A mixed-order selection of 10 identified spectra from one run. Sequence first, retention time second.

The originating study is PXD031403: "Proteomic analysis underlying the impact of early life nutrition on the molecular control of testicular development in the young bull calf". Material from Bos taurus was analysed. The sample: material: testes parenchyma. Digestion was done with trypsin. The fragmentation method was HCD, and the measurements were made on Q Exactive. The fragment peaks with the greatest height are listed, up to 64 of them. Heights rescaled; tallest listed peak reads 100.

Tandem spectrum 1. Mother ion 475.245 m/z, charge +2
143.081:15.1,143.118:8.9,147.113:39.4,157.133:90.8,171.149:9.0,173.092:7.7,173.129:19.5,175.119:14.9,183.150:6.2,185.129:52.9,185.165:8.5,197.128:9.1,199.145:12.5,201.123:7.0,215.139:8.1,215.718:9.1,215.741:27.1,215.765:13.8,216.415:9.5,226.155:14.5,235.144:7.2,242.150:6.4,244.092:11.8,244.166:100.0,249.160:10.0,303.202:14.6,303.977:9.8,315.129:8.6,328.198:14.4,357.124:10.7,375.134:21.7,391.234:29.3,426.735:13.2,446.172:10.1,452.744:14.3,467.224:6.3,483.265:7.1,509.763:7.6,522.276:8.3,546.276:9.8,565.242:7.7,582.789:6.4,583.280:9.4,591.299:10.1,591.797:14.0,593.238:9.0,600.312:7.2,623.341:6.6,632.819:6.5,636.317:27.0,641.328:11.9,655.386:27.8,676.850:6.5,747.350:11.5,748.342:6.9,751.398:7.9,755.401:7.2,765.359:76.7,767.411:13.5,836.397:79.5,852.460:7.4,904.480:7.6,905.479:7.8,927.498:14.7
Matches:
#1 LAENMFPK	near certain
Matched peaks:
m/z 147.113: y(1)
m/z 157.133: a(2)
m/z 185.129: b(2)
m/z 226.155: y(2)-H2O
m/z 244.092: int EN
m/z 244.166: y(2)
m/z 315.129: int AEN
m/z 357.124: int ENM-H2O
m/z 375.134: int ENM
m/z 391.234: y(3)
m/z 446.172: int AENM
m/z 522.276: y(4)
m/z 636.317: y(5)
m/z 747.350: y(6)-H2O
m/z 765.359: y(6)
m/z 836.397: y(7)
Retention time: 50.9 min

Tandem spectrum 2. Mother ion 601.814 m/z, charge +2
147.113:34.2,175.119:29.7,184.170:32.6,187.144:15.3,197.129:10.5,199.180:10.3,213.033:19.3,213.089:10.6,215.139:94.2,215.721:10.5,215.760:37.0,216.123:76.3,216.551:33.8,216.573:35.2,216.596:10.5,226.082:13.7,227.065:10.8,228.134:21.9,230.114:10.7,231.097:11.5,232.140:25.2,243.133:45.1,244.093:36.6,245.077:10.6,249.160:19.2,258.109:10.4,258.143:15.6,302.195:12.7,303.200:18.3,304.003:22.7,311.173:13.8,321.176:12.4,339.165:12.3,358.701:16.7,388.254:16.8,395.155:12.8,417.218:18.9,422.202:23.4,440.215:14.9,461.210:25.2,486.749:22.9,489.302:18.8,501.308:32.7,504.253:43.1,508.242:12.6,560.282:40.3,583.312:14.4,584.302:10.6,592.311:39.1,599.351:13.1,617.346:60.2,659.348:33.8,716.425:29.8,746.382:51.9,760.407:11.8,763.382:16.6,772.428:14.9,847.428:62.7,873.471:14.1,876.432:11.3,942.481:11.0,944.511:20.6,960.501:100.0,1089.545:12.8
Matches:
#1 LEDEVQTLQK	near certain
Matched peaks:
m/z 147.113: y(1)
m/z 215.139: a(2)
m/z 243.133: b(2)
m/z 258.143: y(2)-NH3
m/z 388.254: y(3)
m/z 489.302: y(4)
m/z 599.351: y(5)-H2O
m/z 716.425: y(6)
m/z 942.481: y(8)-H2O
m/z 960.501: y(8)
m/z 1089.545: y(9)
Retention time: 36.5 min

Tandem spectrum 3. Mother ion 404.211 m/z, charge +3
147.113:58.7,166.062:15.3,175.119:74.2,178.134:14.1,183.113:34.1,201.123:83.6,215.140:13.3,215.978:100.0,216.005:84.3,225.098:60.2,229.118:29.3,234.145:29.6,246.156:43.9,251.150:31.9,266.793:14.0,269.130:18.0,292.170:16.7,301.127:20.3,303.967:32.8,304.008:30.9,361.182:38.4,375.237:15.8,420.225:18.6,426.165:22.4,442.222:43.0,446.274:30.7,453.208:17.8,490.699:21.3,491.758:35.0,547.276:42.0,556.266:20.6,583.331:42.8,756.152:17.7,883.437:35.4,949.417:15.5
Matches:
#1 VEVNGEHATVR	near certain
Matched peaks:
m/z 175.119: y(1)
m/z 201.123: a(2)
m/z 229.118: b(2)
m/z 292.170: y(5)++
m/z 375.237: y(3)
m/z 446.274: y(4)
m/z 491.758: y(9)++
m/z 547.276: y(10)-H2O++
m/z 583.331: y(5)
m/z 883.437: y(8)
Retention time: 21.0 min

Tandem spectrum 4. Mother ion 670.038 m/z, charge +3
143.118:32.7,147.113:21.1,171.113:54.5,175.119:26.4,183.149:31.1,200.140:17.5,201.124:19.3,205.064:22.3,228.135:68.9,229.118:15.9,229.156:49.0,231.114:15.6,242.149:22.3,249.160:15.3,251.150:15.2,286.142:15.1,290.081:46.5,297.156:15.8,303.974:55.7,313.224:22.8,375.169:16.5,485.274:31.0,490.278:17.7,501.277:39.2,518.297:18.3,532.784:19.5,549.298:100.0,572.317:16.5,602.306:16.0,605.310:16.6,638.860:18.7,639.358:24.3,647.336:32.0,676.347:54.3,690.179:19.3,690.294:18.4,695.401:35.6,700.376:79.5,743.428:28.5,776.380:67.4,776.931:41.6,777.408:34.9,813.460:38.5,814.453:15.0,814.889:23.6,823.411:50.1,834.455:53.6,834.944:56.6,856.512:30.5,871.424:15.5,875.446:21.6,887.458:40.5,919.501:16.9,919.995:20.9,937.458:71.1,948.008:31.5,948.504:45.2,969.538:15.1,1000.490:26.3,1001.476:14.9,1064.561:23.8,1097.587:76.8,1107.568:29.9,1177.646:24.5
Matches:
#1 LGGLDYLVLNHLGAAPAGTR	near certain
Matched peaks:
m/z 143.118: a(2)
m/z 171.113: b(2)
m/z 175.119: y(1)
m/z 200.140: a(3)
m/z 228.135: b(3)
m/z 242.149: int LGA
m/z 286.142: int GLD
m/z 297.156: int GAAP
m/z 501.277: y(5)
m/z 532.784: y(11)++
m/z 572.317: y(6)
m/z 638.860: y(13)++
m/z 639.358: y(13)++ isotope
m/z 695.401: y(14)++
m/z 700.376: y(8)
m/z 776.931: y(15)++
m/z 813.460: y(9)
m/z 834.455: y(16)++
m/z 919.501: y(18)++
m/z 919.995: y(18)++ isotope
m/z 948.008: y(19)++
m/z 948.504: y(19)++ isotope
m/z 1064.561: y(11)
m/z 1177.646: y(12)
Apparently also in the isolation window: VAGTGEGGLEEMVEELNSGK, 3+, precursor 669.32. Ions: y(1) 147.113, y(5) 518.297, y(6) 647.336, y(7) 776.380, y(8) 875.446
Retention time: 93.1 min

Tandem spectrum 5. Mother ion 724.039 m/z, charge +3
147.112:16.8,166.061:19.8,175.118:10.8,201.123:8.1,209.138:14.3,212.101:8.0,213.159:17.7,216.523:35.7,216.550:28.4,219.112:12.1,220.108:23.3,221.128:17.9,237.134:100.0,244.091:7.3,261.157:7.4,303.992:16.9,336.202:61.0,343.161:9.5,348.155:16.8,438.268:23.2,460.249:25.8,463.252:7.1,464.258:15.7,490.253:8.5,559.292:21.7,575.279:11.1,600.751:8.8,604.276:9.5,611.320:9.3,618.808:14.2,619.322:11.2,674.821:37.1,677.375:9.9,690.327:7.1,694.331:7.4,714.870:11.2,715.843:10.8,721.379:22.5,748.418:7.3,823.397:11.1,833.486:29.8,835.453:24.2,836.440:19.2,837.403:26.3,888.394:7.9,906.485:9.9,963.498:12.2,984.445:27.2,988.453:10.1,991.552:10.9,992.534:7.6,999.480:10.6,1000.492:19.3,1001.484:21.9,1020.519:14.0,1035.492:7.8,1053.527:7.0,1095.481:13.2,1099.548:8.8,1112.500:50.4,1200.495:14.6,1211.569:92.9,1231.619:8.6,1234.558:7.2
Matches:
#1 VSASGPETPLGGPGGASATLTAGSK	near certain
Matched peaks:
m/z 147.112: y(1)
m/z 463.252: y(5)
m/z 559.292: y(13)++
m/z 677.375: y(7)
m/z 721.379: y(17)++
m/z 748.418: y(8)
m/z 835.453: y(9)
m/z 836.440: y(19)++
m/z 906.485: y(10)
m/z 963.498: y(11)
m/z 1020.519: y(12)
m/z 1035.492: b(12)-H2O
m/z 1053.527: b(12)
m/z 1231.619: y(15)
Apparently also in the isolation window: VHVQFFDDSPTR, 2+, precursor 724.35. Ions: y(1) 175.118, b(2) 237.134, b(3) 336.202, y(4) 460.249, b(4) 464.258, y(5) 575.279, b(8) 988.453, y(9) 1112.500, y(10) 1211.569
Retention time: 57.7 min

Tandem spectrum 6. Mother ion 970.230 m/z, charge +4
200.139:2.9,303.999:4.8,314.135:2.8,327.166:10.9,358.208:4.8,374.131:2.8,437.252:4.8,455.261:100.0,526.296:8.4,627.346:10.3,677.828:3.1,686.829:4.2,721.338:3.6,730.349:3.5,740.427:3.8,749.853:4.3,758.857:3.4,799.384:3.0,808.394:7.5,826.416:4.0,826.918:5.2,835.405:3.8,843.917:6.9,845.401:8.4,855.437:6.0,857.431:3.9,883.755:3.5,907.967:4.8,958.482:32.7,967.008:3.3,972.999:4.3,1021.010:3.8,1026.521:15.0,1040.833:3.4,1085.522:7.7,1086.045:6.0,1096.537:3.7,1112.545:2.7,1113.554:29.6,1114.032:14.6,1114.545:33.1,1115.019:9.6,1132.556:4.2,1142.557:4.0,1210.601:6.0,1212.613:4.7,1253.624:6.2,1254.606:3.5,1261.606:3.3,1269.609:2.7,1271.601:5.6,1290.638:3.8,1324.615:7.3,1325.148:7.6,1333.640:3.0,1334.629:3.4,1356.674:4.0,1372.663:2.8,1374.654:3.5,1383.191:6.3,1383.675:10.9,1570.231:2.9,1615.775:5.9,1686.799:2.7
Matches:
#1 KPSSQTSELPSETSGVAKPEEGPPTGSVSGNDITAPPNK	near certain
Matched peaks:
m/z 200.139: int AK
m/z 314.135: int PSE
m/z 358.208: y(3)
m/z 374.131: int SGND
m/z 437.252: y(4)-H2O
m/z 455.261: y(4)
m/z 526.296: y(5)
m/z 627.346: y(6)
m/z 677.828: b(13)-H2O++
m/z 686.829: b(13)++
m/z 721.338: b(14)-H2O++
m/z 730.349: b(14)++
m/z 740.427: y(7)
m/z 749.853: b(15)-H2O++
m/z 758.857: b(15)++
m/z 799.384: b(16)-H2O++
m/z 808.394: b(16)++
m/z 826.416: y(17)++
m/z 826.918: y(17)++ isotope
m/z 835.405: b(17)-NH3++
m/z 843.917: b(17)++
m/z 845.401: b(8)
m/z 907.967: b(18)++
m/z 958.482: b(9)
m/z 1021.010: b(20)++
m/z 1026.521: y(10)
m/z 1085.522: b(21)++
m/z 1096.537: y(22)++
m/z 1113.554: y(11)
m/z 1114.032: b(22)++
m/z 1142.557: b(11)
m/z 1212.613: y(12)
m/z 1253.624: y(26)++
m/z 1261.606: b(25)++
m/z 1271.601: b(12)
m/z 1324.615: b(27)-H2O++
m/z 1325.148: b(27)-NH3++
m/z 1333.640: b(27)++
m/z 1356.674: y(14)
m/z 1372.663: b(13)
m/z 1374.654: b(28)-NH3++
m/z 1383.191: b(28)++
m/z 1615.775: b(16)
m/z 1686.799: b(17)
Retention time: 50.7 min

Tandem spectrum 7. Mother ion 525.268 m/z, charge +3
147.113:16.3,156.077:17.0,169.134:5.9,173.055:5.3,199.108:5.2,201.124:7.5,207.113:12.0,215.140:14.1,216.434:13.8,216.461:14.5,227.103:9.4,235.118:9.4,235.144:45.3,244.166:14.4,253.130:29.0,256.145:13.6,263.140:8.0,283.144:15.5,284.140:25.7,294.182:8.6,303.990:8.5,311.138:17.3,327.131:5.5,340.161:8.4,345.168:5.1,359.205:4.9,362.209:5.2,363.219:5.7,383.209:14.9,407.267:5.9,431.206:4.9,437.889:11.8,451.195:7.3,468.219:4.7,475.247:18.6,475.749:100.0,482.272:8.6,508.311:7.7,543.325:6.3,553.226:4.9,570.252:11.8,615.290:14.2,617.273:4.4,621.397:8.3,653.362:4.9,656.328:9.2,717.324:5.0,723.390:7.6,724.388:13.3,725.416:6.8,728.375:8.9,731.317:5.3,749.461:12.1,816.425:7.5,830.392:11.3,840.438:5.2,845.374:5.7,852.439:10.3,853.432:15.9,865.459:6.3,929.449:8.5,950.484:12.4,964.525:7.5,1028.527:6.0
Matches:
#1 YVPWVVVNGEHM(+15.99)K	near certain
Matched peaks:
m/z 147.113: y(1)
m/z 235.144: a(2)
m/z 263.140: b(2)
m/z 431.206: y(3)
m/z 437.889: y(11)+++
m/z 617.273: y(5)
m/z 656.328: y(11)++
m/z 731.317: y(6)
m/z 830.392: y(7)
m/z 865.459: y(8)-CH4SO
m/z 929.449: y(8)
m/z 964.525: y(9)-CH4SO
m/z 1028.527: y(9)
Retention time: 64.1 min

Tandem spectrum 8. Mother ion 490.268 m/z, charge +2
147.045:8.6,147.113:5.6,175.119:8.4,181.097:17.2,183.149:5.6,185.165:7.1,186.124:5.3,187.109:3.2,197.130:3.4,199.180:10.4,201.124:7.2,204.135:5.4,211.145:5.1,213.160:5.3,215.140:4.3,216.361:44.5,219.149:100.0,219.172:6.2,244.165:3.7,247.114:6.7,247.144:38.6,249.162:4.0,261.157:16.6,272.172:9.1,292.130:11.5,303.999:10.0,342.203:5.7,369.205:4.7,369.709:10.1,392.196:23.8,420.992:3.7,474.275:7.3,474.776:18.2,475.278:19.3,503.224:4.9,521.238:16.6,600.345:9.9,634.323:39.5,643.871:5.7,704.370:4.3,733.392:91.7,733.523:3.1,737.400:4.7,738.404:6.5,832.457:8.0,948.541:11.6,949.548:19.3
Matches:
#1 FVVLEMGGK	near certain
Matched peaks:
m/z 147.113: y(1)
m/z 185.165: int VL-CO
m/z 186.124: y(2)-H2O
m/z 187.109: y(2)-NH3
m/z 204.135: y(2)
m/z 213.160: int VL
m/z 219.149: a(2)
m/z 247.144: b(2)
m/z 261.157: y(3)
m/z 342.203: int VLE
m/z 392.196: y(4)
m/z 503.224: y(5)-H2O
m/z 521.238: y(5)
m/z 634.323: y(6)
m/z 733.392: y(7)
m/z 832.457: y(8)
Retention time: 67.2 min

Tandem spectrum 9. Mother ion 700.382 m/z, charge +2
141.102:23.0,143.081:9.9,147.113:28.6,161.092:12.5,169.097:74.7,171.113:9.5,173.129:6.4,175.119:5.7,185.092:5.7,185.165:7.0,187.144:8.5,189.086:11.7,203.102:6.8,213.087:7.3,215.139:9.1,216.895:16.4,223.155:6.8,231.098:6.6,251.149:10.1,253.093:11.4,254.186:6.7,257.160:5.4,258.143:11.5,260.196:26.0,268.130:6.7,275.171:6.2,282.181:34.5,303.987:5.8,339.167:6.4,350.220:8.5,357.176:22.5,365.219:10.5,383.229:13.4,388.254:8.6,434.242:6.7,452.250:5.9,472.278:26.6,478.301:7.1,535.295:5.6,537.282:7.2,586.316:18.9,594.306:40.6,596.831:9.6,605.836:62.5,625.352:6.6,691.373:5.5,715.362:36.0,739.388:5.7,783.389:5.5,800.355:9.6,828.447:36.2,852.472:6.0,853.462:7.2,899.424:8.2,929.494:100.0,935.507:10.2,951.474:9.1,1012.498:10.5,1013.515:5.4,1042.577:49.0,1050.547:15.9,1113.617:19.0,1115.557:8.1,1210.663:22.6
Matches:
#1 LVHDFTDAIIQK	very likely
Matched peaks:
m/z 147.113: y(1)
m/z 185.165: a(2)
m/z 257.160: y(2)-H2O
m/z 258.143: y(2)-NH3
m/z 275.171: y(2)
m/z 350.220: b(3)
m/z 388.254: y(3)
m/z 594.306: y(10)++
m/z 691.373: precursor-H2O++
m/z 899.424: b(8)
m/z 935.507: y(8)
m/z 1012.498: b(9)
m/z 1050.547: y(9)
Apparently also in the isolation window: STPAITLENPDIK, 2+, precursor 699.88. Ions: b(2) 189.086, y(2) 260.196, b(4) 357.176, y(4) 472.278, y(5) 586.316, y(6) 715.362, y(7) 828.447, y(8) 929.494, y(9) 1042.577, y(10) 1113.617, y(11) 1210.663
Retention time: 61.4 min

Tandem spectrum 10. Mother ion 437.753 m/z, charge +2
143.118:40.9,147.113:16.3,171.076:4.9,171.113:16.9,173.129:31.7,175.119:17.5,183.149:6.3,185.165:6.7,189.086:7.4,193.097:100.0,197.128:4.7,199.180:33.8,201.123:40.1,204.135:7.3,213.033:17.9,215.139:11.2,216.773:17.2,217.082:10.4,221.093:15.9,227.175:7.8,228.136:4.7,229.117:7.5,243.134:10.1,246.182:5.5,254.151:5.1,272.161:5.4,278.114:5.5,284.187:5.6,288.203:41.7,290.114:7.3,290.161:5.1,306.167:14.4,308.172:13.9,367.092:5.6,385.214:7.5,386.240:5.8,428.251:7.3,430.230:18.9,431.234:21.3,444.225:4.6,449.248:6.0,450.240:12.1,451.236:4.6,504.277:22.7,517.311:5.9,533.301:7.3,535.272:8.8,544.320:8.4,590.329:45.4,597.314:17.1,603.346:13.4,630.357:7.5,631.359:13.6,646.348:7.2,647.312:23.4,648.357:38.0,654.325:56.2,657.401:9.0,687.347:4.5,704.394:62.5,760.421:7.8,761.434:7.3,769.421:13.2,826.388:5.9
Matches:
#1 AVTVTDLR	near certain
Matched peaks:
m/z 143.118: a(2)
m/z 171.113: b(2)
m/z 175.119: y(1)
m/z 254.151: b(3)-H2O
m/z 272.161: b(3)
m/z 288.203: y(2)
m/z 504.277: y(4)
m/z 603.346: y(5)
m/z 704.394: y(6)
Retention time: 38.9 min